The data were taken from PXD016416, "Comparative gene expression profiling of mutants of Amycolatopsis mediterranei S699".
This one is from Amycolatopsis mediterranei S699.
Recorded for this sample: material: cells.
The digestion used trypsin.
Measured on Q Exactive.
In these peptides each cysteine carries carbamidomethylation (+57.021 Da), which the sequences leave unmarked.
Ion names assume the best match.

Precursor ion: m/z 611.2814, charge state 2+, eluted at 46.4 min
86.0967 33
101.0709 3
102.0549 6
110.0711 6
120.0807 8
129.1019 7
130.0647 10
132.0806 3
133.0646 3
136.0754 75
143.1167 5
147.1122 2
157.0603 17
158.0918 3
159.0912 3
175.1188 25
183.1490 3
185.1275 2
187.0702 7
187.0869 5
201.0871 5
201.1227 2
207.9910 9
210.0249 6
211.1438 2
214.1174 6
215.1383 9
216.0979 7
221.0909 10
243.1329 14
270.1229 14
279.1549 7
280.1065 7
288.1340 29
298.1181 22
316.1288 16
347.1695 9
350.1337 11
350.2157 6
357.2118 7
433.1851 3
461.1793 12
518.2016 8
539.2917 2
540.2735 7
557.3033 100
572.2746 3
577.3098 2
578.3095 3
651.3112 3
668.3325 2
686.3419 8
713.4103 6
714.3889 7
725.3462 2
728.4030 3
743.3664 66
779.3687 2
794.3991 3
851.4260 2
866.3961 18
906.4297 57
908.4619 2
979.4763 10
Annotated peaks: 175.1188 is y1 +R; 347.1695 is y3 +GD; 557.3033 is y5 +PL; 279.1549 is y5(2+); 686.3419 is y6 +E; 743.3664 is y7 +G; 906.4297 is y8 +Y; 316.1288 is b2 +EW; 158.0918 is y1-NH3; 539.2917 is y5-H2O; 540.2735 is y5-NH3; 668.3325 is y6-H2O; 298.1181 is b2-H2O; 461.1793 is b3-H2O; 518.2016 is b4-H2O; 102.0549 is a1; 288.1340 is a2; 183.1490 is int PL-CO; 187.0702 is int GE; 211.1438 is int PL; 221.0909 is int YG; 350.1337 is int YGE; 86.0967 is immonium L/I; 136.0754 is immonium Y; 159.0912 is immonium W
Likeliest peptide: EWYGEPLGDR (very strong)
Modifications: none
Elemental formula: C55H76N14O18
Calculated mass: 1220.5462 Da
Precursor mass error: +1.7 ppm
Cleavages seen: 6 of 9
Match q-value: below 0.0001
Source protein: Uncharacterized protein (RAM_32415, A0A9R0P259)
Protein positions: 16-25
Taxon: Amycolatopsis mediterranei
Neutral mass: 1220.548 Da
Residues whose order the peaks leave open: E1-W2, P6-L7, G8-D9
Probable co-eluting peptide: LEISQEFAER/2 at m/z 611.31, with 243.1329 is b2; 651.3112 is y5; 779.3687 is y6; 866.3961 is y7; 979.4763 is y8